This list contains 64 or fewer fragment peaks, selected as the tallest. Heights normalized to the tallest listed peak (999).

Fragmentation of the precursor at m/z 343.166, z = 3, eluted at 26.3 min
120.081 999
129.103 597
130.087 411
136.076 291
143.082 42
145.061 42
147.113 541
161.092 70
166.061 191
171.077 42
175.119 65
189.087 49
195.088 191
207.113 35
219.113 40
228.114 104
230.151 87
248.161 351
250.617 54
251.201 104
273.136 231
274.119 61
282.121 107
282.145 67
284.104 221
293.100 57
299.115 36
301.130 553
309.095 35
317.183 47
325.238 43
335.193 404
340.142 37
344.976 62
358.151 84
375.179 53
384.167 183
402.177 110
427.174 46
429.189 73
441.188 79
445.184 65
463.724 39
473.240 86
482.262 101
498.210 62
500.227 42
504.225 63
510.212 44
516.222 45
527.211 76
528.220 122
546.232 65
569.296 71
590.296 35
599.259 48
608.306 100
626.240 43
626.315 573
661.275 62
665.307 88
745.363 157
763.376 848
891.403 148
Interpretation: TYHGSFSTK
ID confidence: firm, 99%
PTMs: none
Formula: C46H66N12O15
Calculated monoisotopic mass: 1026.4771 Da
Protein match: Collagen alpha-3(VI) chain (COL6A3, P12111)
Species: Homo sapiens
Measured neutral mass: 1026.476 Da
What each peak is: 120.081 -> F immonium, 763.376 -> y7, 129.103 -> y1-18, 626.315 -> y6, 301.130 -> internal YH, 147.113 -> y1, 130.087 -> y1-17, 335.193 -> y3, 248.161 -> y2, 136.076 -> Y immonium, 273.136 -> internal YH-28, 195.088 -> internal HG, 384.167 -> b3-18, 745.363 -> y7-18, 528.220 -> b5-18, 402.177 -> b3, 282.121 -> internal HGS, 482.262 -> y4, 608.306 -> y6-18, 230.151 -> y2-18, 358.151 -> internal YHG, 429.189 -> internal HGSF, 569.296 -> y5, 161.092 -> internal ST-28, 445.184 -> internal YHGS, 546.232 -> b5, 189.087 -> internal ST, 317.183 -> y3-18, 171.077 -> internal ST-18, 145.061 -> internal GS, 463.724 -> y8(2+)

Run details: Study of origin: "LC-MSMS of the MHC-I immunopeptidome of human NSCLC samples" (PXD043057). Origin (species): Homo sapiens. Experimental condition: material: lung tumor tissue; clinical group: non-small cell lung carcinoma; extract: MHC class I immunoprecipitation (W6/32), eluted peptides. No protease digestion was performed before the peptides were measured. Spectra from orbitrap.